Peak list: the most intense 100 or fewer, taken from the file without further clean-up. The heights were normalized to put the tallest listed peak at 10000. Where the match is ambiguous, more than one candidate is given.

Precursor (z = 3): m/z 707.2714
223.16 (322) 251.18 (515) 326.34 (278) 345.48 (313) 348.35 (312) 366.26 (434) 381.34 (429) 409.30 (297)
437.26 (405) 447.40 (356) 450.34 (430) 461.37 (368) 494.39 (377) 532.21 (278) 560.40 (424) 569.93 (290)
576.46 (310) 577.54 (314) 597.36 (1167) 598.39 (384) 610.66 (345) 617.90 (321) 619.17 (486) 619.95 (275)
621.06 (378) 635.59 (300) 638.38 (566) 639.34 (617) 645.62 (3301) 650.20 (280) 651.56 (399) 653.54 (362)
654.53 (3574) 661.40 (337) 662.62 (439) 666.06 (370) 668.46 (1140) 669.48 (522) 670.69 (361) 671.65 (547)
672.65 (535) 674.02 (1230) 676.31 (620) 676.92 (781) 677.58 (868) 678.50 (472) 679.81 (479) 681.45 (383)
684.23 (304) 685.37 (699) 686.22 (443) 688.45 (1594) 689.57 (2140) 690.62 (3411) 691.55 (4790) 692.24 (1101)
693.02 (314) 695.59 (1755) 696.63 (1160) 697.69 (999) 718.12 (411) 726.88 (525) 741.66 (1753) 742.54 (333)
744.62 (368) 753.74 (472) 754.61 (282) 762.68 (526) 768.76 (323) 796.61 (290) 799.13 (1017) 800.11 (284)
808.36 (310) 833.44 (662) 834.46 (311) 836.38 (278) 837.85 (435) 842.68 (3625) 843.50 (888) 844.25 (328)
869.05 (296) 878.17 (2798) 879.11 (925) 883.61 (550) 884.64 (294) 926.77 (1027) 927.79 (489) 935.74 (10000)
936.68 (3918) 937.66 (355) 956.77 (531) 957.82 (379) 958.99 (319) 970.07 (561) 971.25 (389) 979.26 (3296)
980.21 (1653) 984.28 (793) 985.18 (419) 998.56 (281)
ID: YSDASDC[Carbamidomethyl]HGEDSQAFC[Propionamide]EK
Assignment confidence: likely
Fragment assignments:
  251.18 b2
  366.26 b3
  437.26 b4
  450.34 y3
  597.36 y4
  598.39 y4 isotope
  639.34 b6
  668.46 y5
  669.48 y5 isotope
  741.66 y12++
  796.61 y6
  799.13 y13++
  842.68 y14++
  878.17 y15++
  883.61 y7
  884.64 y7 isotope
  935.74 y16++
  979.26 y17++
  998.56 y8

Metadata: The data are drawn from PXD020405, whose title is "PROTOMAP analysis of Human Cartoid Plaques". Sample source (organism): Homo sapiens. The sample: material: carotid atherosclerotic plaque tissue; clinical group: carotid atherosclerosis; method: SDS-PAGE in-gel tryptic digest, label-free LC-MS/MS; fraction: gel band 2. Digest: trypsin. MS2 fragmentation method: CID. Fragments were measured at unit resolution, so match them within 0.5 m/z.